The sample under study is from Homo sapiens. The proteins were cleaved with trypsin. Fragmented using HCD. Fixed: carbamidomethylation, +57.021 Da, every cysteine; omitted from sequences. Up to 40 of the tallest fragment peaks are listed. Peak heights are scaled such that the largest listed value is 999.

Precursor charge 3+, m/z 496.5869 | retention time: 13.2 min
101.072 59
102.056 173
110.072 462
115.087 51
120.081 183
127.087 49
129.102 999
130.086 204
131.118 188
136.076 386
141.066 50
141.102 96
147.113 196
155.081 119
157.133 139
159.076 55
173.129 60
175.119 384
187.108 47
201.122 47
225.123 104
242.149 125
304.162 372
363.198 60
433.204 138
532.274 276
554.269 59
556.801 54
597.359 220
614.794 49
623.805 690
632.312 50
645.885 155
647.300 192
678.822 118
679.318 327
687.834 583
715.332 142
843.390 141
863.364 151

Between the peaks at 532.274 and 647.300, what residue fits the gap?
The gap equals 115.026 and corresponds to aspartate (D), which has a residue mass of 115.027.

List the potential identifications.
LQNRISEDVEER (prob. 0.99)

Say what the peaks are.
101.07 (Imm-Q) | 102.06 (Imm-E) | 173.13 (int IS-CO) | 175.12 (y1+) | 201.12 (int IS) | 225.12 (b2-NH3+) | 242.15 (b2+) | 304.16 (y2+) | 433.20 (y3+) | 532.27 (y4+) | 614.79 (y10-H2O++) | 623.81 (y10++) | 647.30 (y5+) | 678.82 (y11-H2O++) | 679.32 (y11-NH3++) | 687.83 (y11++)